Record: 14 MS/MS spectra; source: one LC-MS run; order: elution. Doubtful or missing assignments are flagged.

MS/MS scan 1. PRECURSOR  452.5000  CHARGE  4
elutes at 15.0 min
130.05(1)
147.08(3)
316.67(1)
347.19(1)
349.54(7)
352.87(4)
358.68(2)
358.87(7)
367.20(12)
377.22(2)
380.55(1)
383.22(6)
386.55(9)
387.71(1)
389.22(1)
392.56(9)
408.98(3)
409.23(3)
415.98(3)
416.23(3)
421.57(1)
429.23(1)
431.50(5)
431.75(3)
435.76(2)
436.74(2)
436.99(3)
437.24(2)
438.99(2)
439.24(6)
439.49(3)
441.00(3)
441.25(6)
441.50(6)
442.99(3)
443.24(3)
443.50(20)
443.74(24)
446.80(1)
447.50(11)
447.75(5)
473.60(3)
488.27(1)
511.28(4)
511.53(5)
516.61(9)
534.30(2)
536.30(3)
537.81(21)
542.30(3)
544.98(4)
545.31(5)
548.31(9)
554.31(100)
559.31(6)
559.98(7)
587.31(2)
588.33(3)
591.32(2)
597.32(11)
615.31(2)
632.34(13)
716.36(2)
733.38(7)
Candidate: SRYNKKPTVTSREIQ, 0.99
Share of listed intensity explained: 49%
Backbone bonds with an ion: 8 of 14
Stretches of unproven order: S1-K6, P7-T8
Assigned peaks: y1 +Q (147.08), y4 +REI (545.31), y5 +S (632.34), y5 2+ (316.67), y6 +T (733.38), y6 2+ (367.20), b6 2+ (389.22), b8 2+ +PT (488.27), b9 2+ +V (537.81), b9 3+ (358.87), b10 2+ +T (588.33), b10 3+ (392.56), b11 3+ +S (421.57), b12 3+ +R (473.60), b13 3+ +E (516.61), b14 3+ +I (554.31), y1-NH3 (130.05), y5-NH3 (615.31), y6-NH3 (716.36), y6-NH3 2+ (358.68)

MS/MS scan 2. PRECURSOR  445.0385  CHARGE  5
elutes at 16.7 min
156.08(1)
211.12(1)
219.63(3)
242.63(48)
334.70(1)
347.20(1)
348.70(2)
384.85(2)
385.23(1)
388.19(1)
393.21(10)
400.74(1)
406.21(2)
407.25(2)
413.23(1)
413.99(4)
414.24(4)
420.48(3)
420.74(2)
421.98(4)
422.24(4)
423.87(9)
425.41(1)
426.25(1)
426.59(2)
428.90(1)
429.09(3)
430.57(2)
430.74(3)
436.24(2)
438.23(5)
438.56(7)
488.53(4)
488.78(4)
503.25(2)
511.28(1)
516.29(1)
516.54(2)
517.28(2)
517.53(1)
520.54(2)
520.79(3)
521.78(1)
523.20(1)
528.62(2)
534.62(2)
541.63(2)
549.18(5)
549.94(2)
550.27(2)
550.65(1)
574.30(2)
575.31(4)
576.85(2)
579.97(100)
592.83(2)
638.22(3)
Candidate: unidentified

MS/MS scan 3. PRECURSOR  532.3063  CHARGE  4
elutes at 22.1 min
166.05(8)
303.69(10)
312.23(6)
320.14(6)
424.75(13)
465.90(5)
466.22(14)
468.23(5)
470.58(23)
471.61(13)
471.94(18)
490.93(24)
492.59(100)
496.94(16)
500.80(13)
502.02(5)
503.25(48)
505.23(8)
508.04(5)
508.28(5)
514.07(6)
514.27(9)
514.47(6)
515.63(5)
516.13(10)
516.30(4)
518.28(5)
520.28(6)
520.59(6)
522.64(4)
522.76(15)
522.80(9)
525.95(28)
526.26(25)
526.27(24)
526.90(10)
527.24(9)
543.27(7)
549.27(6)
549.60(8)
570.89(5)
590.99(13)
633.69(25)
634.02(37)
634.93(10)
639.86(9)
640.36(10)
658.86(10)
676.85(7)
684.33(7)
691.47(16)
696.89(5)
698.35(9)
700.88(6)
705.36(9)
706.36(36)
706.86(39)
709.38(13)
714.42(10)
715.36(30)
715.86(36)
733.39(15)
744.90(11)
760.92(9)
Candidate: VKKSVGDLHKADLEGKRVF, 0.35
Assigned peaks: y5 2+ (303.69), y7 2+ +LE (424.75), y12 3+ (471.61), y16 3+ (590.99), y17 3+ +K (633.69), b7 (714.42), b12 2+ (639.86), b14 2+ +LE (760.92), y12 3+ M+1 (471.94), y17 3+ M+1 (634.02), b12 2+ M+1 (640.36)

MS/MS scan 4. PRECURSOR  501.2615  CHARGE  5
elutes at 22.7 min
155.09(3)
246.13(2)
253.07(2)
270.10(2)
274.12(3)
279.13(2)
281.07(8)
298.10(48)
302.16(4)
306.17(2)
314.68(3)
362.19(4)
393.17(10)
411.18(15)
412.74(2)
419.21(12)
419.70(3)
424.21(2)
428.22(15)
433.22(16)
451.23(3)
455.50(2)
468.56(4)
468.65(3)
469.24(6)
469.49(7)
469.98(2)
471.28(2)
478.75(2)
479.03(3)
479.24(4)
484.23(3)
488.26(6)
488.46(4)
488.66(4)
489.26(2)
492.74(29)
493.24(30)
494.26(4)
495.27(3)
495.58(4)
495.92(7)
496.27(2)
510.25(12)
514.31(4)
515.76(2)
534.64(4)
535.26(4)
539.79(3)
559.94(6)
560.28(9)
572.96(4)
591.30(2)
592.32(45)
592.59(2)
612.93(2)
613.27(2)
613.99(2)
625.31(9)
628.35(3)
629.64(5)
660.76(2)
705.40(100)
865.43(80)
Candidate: TARGKNPVSM[Oxidation]DHLSVRGNNIRY at M+1, 0.60
Assigned peaks: y8 2+ (496.27), y9 2+ +S (539.79), y14 3+ (559.94), y16 3+ +PV (625.31), b5 (514.31), b6 +N (628.35), b6 2+ (314.68), b8 2+ +PV (412.74), b6-NH3 2+ (306.17), precursor-CH4SO 5+ (488.26), precursor-CH4SO 5+ M+1 (488.46), precursor-CH4SO 5+ M+2 (488.66), y14 3+ M+1 (560.28)

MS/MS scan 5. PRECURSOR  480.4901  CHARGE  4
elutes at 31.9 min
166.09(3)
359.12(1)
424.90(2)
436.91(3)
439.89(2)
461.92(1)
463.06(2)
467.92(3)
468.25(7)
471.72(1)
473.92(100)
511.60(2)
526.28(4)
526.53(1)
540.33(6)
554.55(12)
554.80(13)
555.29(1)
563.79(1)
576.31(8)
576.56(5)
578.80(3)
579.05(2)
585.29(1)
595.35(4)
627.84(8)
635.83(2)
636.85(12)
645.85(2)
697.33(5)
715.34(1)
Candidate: no peptide assigned

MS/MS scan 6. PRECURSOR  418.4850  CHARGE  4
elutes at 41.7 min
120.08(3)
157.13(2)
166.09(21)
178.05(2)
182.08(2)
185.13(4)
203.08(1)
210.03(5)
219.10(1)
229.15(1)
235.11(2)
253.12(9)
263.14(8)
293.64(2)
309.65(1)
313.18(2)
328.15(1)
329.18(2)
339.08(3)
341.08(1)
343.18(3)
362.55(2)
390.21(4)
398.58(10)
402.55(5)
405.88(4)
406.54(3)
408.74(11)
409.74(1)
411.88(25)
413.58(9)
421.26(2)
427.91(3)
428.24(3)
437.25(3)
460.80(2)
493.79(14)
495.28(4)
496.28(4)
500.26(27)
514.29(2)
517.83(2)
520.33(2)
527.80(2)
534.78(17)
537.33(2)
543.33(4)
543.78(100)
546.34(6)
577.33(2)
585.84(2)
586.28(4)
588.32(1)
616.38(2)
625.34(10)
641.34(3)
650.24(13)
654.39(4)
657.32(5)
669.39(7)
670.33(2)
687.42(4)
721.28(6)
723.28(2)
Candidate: KQAEEVLKQVQGKW, 0.90
Share of listed intensity explained: 18%
Backbone bonds with an ion: 6 of 13
Stretches of unproven order: K1-E5, K8-Q9, G12-W14
Assigned peaks: y3 +GKW (390.21), y7 2+ (437.25), y8 2+ +L (493.79), y9 2+ +V (543.33), y9 3+ (362.55), b5 (586.28), b5 2+ (293.64), b6 2+ +V (343.18), b9 2+ +LKQ (527.80), b10 2+ +V (577.33), b11 3+ +Q (427.91), y4-H2O (500.26), b2-H2O 2+ (120.08), b11 3+ M+1 (428.24)

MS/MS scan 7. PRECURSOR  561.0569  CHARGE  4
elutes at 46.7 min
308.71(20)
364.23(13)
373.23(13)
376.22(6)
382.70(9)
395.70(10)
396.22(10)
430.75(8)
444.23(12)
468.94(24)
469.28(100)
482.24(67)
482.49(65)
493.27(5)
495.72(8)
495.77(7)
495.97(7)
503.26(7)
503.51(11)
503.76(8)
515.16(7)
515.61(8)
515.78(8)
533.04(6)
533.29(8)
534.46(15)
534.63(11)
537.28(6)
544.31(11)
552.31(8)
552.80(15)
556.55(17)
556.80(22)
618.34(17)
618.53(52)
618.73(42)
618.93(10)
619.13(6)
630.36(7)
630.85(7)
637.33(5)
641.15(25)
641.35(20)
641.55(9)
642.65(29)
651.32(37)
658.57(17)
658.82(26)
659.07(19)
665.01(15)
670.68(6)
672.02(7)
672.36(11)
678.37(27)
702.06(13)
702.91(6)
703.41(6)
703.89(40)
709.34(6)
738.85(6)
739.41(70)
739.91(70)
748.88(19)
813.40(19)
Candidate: HATINNLAFGRSVDETKRVL, 0.99
Share of listed intensity explained: 34%
Backbone bonds with an ion: 9 of 19
Stretches of unproven order: T3-N5, G10-D14, T16-L20
Assigned peaks: y5 2+ (308.71), y6 2+ +E (373.23), y11 2+ (630.36), y12 2+ +F (703.89), y13 2+ +A (739.41), y13 3+ (493.27), y18 3+ (678.37), y19 3+ +A (702.06), b5 (537.28), b6 +N (651.32), b7 2+ +L (382.70), b14 2+ (748.88), b15 2+ +E (813.40), y6-H2O 2+ (364.23), precursor-H2O 4+ (556.55), precursor-NH3 4+ (556.80), y13 2+ M+1 (739.91)

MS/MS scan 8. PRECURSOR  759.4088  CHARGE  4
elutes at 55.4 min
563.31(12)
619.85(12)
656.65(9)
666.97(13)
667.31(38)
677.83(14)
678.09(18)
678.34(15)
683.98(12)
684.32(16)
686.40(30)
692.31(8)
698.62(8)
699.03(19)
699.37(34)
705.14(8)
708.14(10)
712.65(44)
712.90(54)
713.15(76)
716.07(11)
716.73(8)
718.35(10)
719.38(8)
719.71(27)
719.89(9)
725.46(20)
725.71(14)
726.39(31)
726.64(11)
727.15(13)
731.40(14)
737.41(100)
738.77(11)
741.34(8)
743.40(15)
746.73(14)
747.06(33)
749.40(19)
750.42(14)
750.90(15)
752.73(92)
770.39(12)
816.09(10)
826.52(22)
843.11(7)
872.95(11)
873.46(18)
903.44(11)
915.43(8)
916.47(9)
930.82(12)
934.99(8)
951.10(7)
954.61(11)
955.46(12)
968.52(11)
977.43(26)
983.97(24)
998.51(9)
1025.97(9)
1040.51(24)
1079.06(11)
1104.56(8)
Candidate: ADLENRYDASRHPDVVAGIKTPRQVLL at M+1, 0.60
Assigned peaks: y6 (725.46), y7 +T (826.52), y8 +K (954.61), y19 3+ (686.40), y25 4+ (712.65), b8 (977.43), b17 2+ (955.46), b18 2+ +G (983.97), b19 2+ +I (1040.51), b20 2+ +K (1104.56), b21 3+ +T (770.39), y25 4+ M+1 (712.90), y25 4+ M+2 (713.15)

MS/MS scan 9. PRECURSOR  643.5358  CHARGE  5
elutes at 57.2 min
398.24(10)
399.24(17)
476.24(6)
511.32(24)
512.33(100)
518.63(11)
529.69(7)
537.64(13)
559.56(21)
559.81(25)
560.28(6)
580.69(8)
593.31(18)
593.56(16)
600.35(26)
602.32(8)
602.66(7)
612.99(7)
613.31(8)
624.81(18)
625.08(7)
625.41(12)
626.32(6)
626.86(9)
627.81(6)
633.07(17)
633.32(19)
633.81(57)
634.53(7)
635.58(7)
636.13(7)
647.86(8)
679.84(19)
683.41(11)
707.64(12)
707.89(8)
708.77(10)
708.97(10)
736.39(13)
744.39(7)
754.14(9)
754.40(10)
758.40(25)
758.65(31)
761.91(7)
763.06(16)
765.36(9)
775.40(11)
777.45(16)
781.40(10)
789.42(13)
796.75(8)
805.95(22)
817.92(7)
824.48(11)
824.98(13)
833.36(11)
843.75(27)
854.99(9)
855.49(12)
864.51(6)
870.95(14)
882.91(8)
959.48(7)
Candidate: LTKPAATPSDRGVPADYLQRVQSVHEVGGY at M+2, 0.60
Assigned peaks: y12 2+ (679.84), y13 2+ +L (736.39), y14 2+ +Y (817.92), y17 2+ +PAD (959.48), y23 3+ (843.75), b5 (511.32), b7 +AT (683.41), b13 2+ (647.86), b16 2+ +PAD (789.42), b17 2+ +Y (870.95), b5 M+1 (512.33)

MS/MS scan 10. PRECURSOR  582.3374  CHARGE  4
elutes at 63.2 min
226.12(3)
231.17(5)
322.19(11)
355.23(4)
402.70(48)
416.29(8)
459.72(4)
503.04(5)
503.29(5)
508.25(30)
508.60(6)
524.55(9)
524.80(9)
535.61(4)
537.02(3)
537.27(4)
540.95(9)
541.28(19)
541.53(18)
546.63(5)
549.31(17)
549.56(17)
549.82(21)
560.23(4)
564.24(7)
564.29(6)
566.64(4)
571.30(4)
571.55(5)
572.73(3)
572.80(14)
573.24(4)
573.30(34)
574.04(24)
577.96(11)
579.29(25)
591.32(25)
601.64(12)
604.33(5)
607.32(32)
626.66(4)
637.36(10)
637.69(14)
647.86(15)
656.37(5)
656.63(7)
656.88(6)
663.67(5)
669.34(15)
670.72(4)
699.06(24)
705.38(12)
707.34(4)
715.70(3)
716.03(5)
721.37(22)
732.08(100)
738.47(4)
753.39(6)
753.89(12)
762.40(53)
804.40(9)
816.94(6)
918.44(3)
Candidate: unknown

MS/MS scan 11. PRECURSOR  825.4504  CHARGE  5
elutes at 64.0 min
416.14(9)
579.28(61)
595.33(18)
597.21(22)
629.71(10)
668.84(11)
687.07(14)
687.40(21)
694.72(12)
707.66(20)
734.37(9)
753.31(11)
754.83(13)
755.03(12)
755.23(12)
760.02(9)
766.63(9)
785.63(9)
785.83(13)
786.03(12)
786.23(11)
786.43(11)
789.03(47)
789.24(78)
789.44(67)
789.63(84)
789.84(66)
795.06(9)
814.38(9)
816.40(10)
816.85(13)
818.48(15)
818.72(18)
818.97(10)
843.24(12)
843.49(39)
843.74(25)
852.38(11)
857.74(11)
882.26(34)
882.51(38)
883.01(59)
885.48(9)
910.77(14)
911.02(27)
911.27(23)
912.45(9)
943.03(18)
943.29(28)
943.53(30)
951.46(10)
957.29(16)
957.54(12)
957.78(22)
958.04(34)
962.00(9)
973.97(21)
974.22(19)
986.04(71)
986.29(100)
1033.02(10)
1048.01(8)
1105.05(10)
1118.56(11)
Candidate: IDKVGAGKHIQAGASKVLITAPAKDKDIPTFVVGVNEGDY at M+1, 0.60
Assigned peaks: y5 (597.21), y7 +GV (753.31), y8 +V (852.38), y21 2+ (1118.56), b19 3+ (629.71), b21 3+ +TA (687.07), b21 3+ M+1 (687.40)

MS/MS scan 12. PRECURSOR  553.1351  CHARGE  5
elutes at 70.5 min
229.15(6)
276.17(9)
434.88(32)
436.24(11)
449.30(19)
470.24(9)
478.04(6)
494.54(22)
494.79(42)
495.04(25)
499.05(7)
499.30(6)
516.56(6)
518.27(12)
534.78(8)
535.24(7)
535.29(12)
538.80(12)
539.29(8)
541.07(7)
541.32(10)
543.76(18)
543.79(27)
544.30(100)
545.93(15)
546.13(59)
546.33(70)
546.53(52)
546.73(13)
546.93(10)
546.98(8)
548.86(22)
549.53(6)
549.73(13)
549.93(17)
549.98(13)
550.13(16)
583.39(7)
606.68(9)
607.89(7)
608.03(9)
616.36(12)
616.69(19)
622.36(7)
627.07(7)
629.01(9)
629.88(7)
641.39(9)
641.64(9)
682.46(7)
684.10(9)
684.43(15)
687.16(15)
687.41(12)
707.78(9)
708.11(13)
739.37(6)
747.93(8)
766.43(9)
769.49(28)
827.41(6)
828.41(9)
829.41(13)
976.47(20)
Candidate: QAGREVATAVKRALVDAKKSVVRVPL, 0.90
Share of listed intensity explained: 19%
Backbone bonds with an ion: 8 of 25
Stretches of unproven order: Q1-V6, T8-D16, A17-K18, V22-V24, P25-L26
Assigned peaks: y2 +PL (229.15), y5 +VRV (583.39), y6 +V (682.46), y7 +S (769.49), y8 2+ +K (449.30), y10 2+ +AK (548.86), y19 3+ (684.10), y20 3+ +A (707.78), b18 3+ (622.36), precursor-H2O 5+ (549.53), precursor-NH3 5+ (549.73), precursor-NH3 5+ M+1 (549.93), precursor-NH3 5+ M+2 (550.13), y19 3+ M+1 (684.43), y20 3+ M+1 (708.11)

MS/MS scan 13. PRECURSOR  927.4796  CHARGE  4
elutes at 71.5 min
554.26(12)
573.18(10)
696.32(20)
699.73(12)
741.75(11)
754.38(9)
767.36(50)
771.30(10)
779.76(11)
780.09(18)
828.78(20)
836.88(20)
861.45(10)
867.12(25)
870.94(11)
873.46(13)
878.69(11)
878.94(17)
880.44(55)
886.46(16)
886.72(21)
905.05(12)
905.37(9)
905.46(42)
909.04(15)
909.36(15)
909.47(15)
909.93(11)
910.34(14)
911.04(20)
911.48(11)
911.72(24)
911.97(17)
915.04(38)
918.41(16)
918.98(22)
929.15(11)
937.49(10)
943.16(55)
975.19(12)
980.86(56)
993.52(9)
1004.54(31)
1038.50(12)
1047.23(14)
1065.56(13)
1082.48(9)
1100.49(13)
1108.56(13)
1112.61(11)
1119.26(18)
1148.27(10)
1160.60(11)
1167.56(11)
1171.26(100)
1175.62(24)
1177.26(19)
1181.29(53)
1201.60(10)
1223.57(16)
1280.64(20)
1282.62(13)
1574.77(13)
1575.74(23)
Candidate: GERGRSIKIISKVENQEGIQNFDDILAKTDSVM[Oxidation], 0.90
Share of listed intensity explained: 41%
Backbone bonds with an ion: 12 of 32
Stretches of unproven order: G1-Q20, T29-D30
Assigned peaks: y6 (696.32), y7 +A (767.36), y8 +L (880.44), y9 +I (993.52), y10 +D (1108.56), b20 3+ (741.75), b21 3+ +N (779.76), b22 3+ +F (828.78), b23 3+ +D (867.12), b24 3+ +D (905.46), b25 3+ +I (943.16), b26 3+ +L (980.86), b27 3+ +A (1004.54), b28 3+ +K (1047.23), b30 3+ +TD (1119.26), b31 3+ +S (1148.27), b32 3+ +V (1181.29), precursor-CH4SO 4+ (911.48), b21 3+ M+1 (780.09)

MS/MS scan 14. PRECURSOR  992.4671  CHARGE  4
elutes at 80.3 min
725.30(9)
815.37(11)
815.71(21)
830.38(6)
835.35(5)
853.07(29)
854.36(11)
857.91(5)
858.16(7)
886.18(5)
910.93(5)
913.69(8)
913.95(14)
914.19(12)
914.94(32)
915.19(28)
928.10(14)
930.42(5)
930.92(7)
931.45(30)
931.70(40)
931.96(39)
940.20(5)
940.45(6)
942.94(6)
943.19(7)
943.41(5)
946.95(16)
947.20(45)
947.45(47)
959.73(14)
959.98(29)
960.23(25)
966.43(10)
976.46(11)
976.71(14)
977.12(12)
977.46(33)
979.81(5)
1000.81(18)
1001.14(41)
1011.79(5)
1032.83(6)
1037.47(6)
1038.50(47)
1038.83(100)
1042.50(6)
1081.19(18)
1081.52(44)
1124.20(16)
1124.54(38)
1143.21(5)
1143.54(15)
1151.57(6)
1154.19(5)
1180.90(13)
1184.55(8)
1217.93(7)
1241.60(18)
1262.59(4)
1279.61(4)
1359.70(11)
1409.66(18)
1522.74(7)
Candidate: GPERLPNPEAAM[Oxidation]QHDAEKHGFDLPQFAIQEGLDEY at M+1, 0.90
Share of listed intensity explained: 51%
Backbone bonds with an ion: 13 of 34
Stretches of unproven order: G1-M12, Q13-D15, A16-E17, K18-D22, P24-Q25, D33-Y35
Assigned peaks: y6 (725.30), y8 +IQ (966.43), y9 +A (1037.47), y10 +F (1184.55), y12 +PQ (1409.66), y13 +L (1522.74), b12 (1279.61), b15 2+ +QHD (830.38), b17 2+ +AE (930.42), b22 3+ (815.37), b23 3+ +L (853.07), b25 3+ +PQ (928.10), b26 3+ +F (977.12), b27 3+ +A (1000.81), b28 3+ +I (1038.50), b29 3+ +Q (1081.19), b30 3+ +E (1124.20), b31 3+ +G (1143.21), b32 3+ +L (1180.90), y7-H2O (835.35), b12-NH3 (1262.59), b22 3+ M+1 (815.71), b17 2+ M+1 (930.92), b26 3+ M+1 (977.46), b27 3+ M+1 (1001.14), b28 3+ M+1 (1038.83), b29 3+ M+1 (1081.52), b30 3+ M+1 (1124.54), b31 3+ M+1 (1143.54)

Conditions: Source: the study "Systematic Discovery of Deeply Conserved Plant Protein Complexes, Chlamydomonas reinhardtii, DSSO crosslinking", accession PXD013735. The specimen is from Chlamydomonas reinhardtii. Conditions of this sample: run type: fraction series; strain: UTEX 90; material: whole-cell native extract; treatment: DSSO crosslinking (0.5 mM, 1 hour); extract: size exclusion chromatography fraction of native extract; fraction: SEC fraction 19. Protease for the digest: chymotrypsin. Instrument = Orbitrap Fusion Lumos; fragmentation = CID.